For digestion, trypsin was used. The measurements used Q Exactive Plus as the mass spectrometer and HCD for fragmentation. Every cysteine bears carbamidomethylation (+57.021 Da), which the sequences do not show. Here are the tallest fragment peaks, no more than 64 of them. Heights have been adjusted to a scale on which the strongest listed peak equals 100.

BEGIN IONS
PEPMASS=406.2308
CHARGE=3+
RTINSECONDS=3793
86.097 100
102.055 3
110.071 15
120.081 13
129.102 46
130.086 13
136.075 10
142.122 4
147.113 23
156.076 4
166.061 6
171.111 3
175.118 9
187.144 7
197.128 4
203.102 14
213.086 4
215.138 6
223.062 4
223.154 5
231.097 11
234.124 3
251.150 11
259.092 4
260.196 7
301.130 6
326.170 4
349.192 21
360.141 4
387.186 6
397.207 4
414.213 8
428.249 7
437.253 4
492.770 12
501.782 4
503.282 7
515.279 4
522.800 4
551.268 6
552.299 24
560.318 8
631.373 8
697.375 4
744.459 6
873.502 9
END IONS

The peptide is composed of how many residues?
Its length is 10 residues.

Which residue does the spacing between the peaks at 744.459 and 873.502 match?
Measured gap 129.043 versus residue mass 129.043: a match to glutamate (E).

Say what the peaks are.
y1: 147.113
y2: 260.196
y4: 503.282
y5: 631.373
y6: 744.459
y7: 873.502
y7²⁺: 437.253
y9²⁺: 552.299
b2: 215.138
y1-H2O: 129.102
y1-NH3: 130.086
y7-H2O²⁺: 428.249
y8-H2O²⁺: 492.770
b2-H2O: 197.128
b3-H2O: 326.170
b6-NH3: 697.375
b6-NH3²⁺: 349.192
a2: 187.144
internal TE-CO: 203.102
internal TE-H2O: 213.086
internal TE: 231.097
internal EE: 259.092
internal TEE: 360.141
immonium L/I: 86.097
immonium E: 102.055

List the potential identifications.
{"LTEELKDQLK": "99%"}

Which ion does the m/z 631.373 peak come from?
It is y5 at m/z 631.373: the last 5 residues (KDQLK), charge 1+.

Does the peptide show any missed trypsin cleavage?
1: after K6.

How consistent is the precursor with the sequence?
Referenced to the computed m/z of 406.2310, the error is -0.4 ppm.

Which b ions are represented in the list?
b2.